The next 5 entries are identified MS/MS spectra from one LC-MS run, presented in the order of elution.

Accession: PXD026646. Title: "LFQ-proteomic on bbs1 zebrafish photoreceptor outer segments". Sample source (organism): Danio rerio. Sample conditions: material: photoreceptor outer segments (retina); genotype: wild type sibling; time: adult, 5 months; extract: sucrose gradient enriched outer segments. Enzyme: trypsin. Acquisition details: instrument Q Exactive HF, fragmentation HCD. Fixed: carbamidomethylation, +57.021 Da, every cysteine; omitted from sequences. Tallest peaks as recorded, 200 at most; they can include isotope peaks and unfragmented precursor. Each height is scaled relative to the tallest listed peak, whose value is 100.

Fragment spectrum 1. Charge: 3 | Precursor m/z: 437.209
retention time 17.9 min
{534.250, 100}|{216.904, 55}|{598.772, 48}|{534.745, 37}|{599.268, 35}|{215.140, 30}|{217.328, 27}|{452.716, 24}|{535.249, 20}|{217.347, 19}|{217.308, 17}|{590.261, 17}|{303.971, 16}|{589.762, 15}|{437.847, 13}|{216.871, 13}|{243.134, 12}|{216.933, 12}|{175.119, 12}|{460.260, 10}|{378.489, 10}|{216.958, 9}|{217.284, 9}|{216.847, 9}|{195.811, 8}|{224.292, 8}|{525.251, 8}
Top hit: LEYSQNDRER
Confidence in the match: very high, 99%
Backbone bonds with an ion: 5 of 9
Source protein: Nucleolin (ncl, F1R6L6)
Precursor neutral mass: 1308.605 Da
Peak labels:
175.119 → y1
215.140 → a2
243.134 → b2
452.716 → y7++
460.260 → y3
525.251 → y8-H2O++
534.250 → y8++
589.762 → y9-H2O++
590.261 → y9-NH3++
598.772 → y9++
599.268 → y9++ isotope

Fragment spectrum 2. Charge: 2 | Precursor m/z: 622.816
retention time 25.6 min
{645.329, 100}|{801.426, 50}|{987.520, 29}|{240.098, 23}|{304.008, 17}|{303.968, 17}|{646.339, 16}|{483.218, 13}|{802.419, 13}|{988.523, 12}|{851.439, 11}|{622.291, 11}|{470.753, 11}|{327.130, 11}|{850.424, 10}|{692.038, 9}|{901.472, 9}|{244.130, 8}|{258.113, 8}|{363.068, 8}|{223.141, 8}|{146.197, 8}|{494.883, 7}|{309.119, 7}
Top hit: EQSVGVPQTSGR
Confidence in the match: high, 90%
Backbone bonds with an ion: 3 of 11
Source protein: Microtubule-associated protein (map4l, A0A8M2BJ02)
Precursor neutral mass: 1243.617 Da
Peak labels:
240.098 → b2-H2O
244.130 → int SVG
258.113 → b2
327.130 → b3-H2O
483.218 → b5-H2O
645.329 → y6
646.339 → y6 isotope
801.426 → y8
987.520 → y10
988.523 → y10 isotope

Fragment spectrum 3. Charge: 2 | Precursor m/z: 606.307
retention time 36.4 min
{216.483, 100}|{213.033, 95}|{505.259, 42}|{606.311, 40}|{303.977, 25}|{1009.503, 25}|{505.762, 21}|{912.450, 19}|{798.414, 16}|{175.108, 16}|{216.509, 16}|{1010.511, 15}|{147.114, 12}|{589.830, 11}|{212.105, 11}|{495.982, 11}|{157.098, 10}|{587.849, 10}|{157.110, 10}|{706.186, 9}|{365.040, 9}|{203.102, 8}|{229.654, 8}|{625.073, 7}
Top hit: TTPNNGAVYFK
Confidence in the match: high, 90%
Backbone bonds with an ion: 4 of 10
Source protein: Cannabinoid receptor-interacting protein 1b (cnrip1b, E9QJH9)
Precursor neutral mass: 1210.599 Da
Peak labels:
147.114 → y1
175.108 → a2
203.102 → b2
505.259 → y9++
505.762 → y9++ isotope
798.414 → y7
912.450 → y8
1009.503 → y9
1010.511 → y9 isotope

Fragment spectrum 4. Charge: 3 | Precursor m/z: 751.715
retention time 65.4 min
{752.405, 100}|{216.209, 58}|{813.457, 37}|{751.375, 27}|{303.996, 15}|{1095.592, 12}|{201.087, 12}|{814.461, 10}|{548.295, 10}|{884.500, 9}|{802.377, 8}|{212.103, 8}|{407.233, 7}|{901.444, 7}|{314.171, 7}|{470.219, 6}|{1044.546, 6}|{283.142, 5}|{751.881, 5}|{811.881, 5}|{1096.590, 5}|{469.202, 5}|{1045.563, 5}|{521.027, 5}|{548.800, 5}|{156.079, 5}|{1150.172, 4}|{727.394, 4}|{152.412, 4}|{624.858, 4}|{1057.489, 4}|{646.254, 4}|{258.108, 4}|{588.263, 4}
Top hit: EALLGSCAVAADPNAPNVQVTR
Confidence in the match: high, 90%
Backbone bonds with an ion: 7 of 21
Source protein: Rho GDP-dissociation inhibitor 1 (arhgdia, Q802W6)
Precursor neutral mass: 2252.123 Da
Peak labels:
201.087 → b2
212.103 → int PN
258.108 → int AAD
283.142 → int PNA
314.171 → b3
407.233 → y7++
548.295 → y10++
548.800 → y10++ isotope
802.377 → b8
813.457 → y7
814.461 → y7 isotope
884.500 → y8
901.444 → b9
1095.592 → y10
1096.590 → y10 isotope

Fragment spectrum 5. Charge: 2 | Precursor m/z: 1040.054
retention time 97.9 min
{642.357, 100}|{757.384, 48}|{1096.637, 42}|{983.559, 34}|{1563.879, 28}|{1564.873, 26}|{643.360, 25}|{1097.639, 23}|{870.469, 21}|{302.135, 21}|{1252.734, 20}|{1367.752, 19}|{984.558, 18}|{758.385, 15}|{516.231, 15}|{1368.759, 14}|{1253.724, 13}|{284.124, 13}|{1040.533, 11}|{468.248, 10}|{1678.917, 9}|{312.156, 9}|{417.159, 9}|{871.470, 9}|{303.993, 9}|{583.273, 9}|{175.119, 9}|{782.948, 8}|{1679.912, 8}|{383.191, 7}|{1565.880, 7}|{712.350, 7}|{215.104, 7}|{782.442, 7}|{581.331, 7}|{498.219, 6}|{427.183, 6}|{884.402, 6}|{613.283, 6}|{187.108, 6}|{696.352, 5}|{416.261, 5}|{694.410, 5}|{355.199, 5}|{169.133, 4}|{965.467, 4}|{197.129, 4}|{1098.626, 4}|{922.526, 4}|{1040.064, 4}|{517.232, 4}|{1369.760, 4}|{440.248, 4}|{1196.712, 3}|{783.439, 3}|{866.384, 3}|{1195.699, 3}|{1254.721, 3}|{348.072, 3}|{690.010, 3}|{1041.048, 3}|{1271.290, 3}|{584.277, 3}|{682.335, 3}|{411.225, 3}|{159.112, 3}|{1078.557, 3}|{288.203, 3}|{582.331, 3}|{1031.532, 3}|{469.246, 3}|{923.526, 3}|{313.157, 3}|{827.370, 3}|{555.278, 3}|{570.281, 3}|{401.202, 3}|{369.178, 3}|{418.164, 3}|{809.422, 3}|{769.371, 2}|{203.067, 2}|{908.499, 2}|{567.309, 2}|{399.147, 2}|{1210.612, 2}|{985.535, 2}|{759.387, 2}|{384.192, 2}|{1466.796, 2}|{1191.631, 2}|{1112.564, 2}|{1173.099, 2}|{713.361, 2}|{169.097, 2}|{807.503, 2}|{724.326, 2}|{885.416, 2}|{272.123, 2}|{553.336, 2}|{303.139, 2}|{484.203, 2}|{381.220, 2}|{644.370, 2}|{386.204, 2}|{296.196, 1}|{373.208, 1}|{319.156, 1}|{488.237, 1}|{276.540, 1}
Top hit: VDSVDPVDGVILIDPEQLR
Confidence in the match: very high, 99%
Backbone bonds with an ion: 16 of 18
Source protein: S-arrestin (saga, Q6NUV2)
Precursor neutral mass: 2078.093 Da
Peak labels:
169.133 → int PV-CO
175.119 → y1
187.108 → a2
197.129 → int PV
203.067 → int DS
215.104 → b2
272.123 → int VDG
284.124 → b3-H2O
288.203 → y2
302.135 → b3
303.139 → b3 isotope
312.156 → int VDP
313.157 → int VDP isotope
369.178 → int PVDG
373.208 → a4
383.191 → b4-H2O
384.192 → b4-H2O isotope
401.202 → b4
411.225 → int VDPV
416.261 → y3
417.159 → int DSVD
418.164 → int DSVD isotope
427.183 → int DPVD
468.248 → int PEQL
469.246 → int PEQL isotope
488.237 → a5
498.219 → b5-H2O
516.231 → b5
517.232 → b5 isotope
581.331 → int PVDGVI
582.331 → int PVDGVI isotope
613.283 → b6
642.357 → y5
643.360 → y5 isotope
712.350 → b7
757.384 → y6
758.385 → y6 isotope
759.387 → y6 2nd isotope
782.442 → y14++
782.948 → y14++ isotope
827.370 → b8
866.384 → b9-H2O
870.469 → y7
871.470 → y7 isotope
884.402 → b9
965.467 → b10-H2O
983.559 → y8
984.558 → y8 isotope
1031.532 → prec-NH3++
1096.637 → y9
1097.639 → y9 isotope
1191.631 → b12-H2O
1195.699 → y10
1196.712 → y10 isotope
1252.734 → y11
1367.752 → y12
1368.759 → y12 isotope
1369.760 → y12 2nd isotope
1563.879 → y14
1564.873 → y14 isotope
1565.880 → y14 2nd isotope
1678.917 → y15
1679.912 → y15 isotope